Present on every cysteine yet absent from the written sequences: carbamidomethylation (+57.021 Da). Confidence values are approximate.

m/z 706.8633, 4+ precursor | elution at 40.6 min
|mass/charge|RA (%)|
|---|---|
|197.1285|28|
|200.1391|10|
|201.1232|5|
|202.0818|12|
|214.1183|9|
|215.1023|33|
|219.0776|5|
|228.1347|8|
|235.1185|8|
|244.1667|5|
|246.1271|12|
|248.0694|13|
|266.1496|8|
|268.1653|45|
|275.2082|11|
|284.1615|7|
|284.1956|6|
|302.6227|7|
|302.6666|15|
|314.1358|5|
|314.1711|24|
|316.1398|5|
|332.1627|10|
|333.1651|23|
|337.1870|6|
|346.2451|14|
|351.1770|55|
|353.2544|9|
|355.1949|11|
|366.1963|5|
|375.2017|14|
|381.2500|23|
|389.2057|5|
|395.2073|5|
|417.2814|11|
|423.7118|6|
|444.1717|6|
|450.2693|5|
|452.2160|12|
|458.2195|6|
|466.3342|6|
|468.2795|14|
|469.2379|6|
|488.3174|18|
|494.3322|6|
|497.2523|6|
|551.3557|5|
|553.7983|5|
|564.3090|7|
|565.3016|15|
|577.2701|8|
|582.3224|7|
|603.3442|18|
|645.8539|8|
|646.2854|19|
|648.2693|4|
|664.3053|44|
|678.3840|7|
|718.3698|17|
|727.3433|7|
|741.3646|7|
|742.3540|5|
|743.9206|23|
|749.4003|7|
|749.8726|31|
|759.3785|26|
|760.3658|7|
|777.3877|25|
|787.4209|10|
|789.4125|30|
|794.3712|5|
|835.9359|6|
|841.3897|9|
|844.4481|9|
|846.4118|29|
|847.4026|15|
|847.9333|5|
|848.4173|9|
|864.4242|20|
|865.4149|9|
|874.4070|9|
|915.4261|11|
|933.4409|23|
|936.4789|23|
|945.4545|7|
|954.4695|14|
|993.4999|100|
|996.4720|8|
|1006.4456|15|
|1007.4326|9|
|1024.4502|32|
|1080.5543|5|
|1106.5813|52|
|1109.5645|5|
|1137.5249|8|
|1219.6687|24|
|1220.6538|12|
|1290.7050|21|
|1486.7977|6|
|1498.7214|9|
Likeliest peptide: NVHPESISCINSPVALLGFADDAAAKK
Confidence in the match: almost certain
Mods: only the fixed ones
Elemental formula: C123H198N34O40S
Precursor mass error: +0.6 ppm
From protein: Nucleolin (EmuJ_000462200, A0A068Y5C6)
Location: 177-203
Organism: Echinococcus multilocularis
Precursor neutral mass: 2823.424 Da
Residues the ladder does not order: N1-V2, P4-E5, P13-V14
Fragment assignments:
993.4999	y10
351.1770	b3
1106.5813	y11
268.1653	internal-PVA
664.3053	b6
1024.4502	b9
789.4125	y8
846.4118	b8-H2O
197.1285	internal-PV
759.3785	b7-H2O
777.3877	b7
1219.6687	y12
936.4789	y9
333.1651	b3-H2O
381.2500	internal-PVAL
743.9206	y15(2+)
1290.7050	y13
864.4242	b8
646.2854	b6-H2O
488.3174	y5
603.3442	y6
718.3698	y7
1006.4456	b9-H2O
847.4026	b8-NH3
346.2451	y3
248.0694	internal-SC
202.0818	internal-NS
275.2082	y2
355.1949	internal-SPVA
417.2814	y4
200.1391	internal-AK
787.4209	y16(2+)
214.1183	b2
1007.4326	b9-NH3
844.4481	y17(2+)
1137.5249	b10
235.1185	internal-HP
645.8539	y13(2+)
266.1496	internal-SPV-H2O
228.1347	internal-IN
577.2701	b5
760.3658	b7-NH3
284.1615	internal-SPV
497.2523	y10(2+)
494.3322	internal-PVALL
423.7118	b8-H2O(2+)
835.9359	y17-NH3(2+)
284.1956	internal-VAL
395.2073	y8(2+)
201.1232	internal-SI
794.3712	b15-H2O(2+)
553.7983	y11(2+)
551.3557	internal-PVALLG
314.1358	internal-PES

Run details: The biological material was derived from Echinococcus multilocularis. Conditions of this sample: material: metacestode vesicle tissue; method: nanoLC C18, Q Exactive, data-dependent label-free. Digest: trypsin. Fragmentation by HCD.